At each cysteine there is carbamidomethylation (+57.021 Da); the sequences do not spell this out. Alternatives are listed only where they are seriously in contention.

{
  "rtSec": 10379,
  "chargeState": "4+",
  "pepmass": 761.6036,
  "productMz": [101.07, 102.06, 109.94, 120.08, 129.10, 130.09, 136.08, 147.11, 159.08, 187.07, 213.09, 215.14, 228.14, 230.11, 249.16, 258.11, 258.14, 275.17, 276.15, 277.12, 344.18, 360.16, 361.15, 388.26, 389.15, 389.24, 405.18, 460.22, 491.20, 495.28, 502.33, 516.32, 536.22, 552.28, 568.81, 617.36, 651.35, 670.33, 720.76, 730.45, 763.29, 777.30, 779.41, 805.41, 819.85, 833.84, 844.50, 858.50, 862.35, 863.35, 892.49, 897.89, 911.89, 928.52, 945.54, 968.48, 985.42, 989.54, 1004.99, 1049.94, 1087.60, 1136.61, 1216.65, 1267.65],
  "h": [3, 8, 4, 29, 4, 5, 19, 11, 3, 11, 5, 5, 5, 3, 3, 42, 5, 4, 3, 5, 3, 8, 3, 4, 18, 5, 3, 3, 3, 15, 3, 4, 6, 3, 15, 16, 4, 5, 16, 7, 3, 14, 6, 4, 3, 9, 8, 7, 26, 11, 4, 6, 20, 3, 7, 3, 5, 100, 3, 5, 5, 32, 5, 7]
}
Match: VQCSDHDSDGSHDLIGVFETNLTQLQK 99%
Intensity explained: 35%
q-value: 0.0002
Order not fixed by the main ion series: V1-Q2, C3-D13
Assignments: y1 = 147.11, y2 = 275.17, y3 = 388.26, y4 = 516.32, y5 = 617.36, y6 = 730.45, y7 = 844.50, y8 = 945.54, b2 = 228.14, b13 2+ = 720.76, b14 2+ = 777.30, b15 2+ = 833.84, b16 2+ = 862.35, b17 2+ = 911.89, b18 2+ = 985.42, b19 2+ = 1049.94, y1-H2O = 129.10, y1-NH3 = 130.09, y2-NH3 = 258.14, immonium Q = 101.07, immonium E = 102.06, immonium F = 120.08

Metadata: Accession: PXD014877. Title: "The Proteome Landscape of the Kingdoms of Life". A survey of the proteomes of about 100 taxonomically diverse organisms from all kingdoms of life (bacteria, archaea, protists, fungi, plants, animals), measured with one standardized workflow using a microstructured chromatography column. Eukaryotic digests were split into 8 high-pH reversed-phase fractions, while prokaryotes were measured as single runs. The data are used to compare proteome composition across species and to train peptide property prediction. The sample: organism: Gallus gallus; fraction: high-pH fraction 7. Proteins were digested with trypsin. Mass spectrometer: Q Exactive. Fragmentation method: HCD.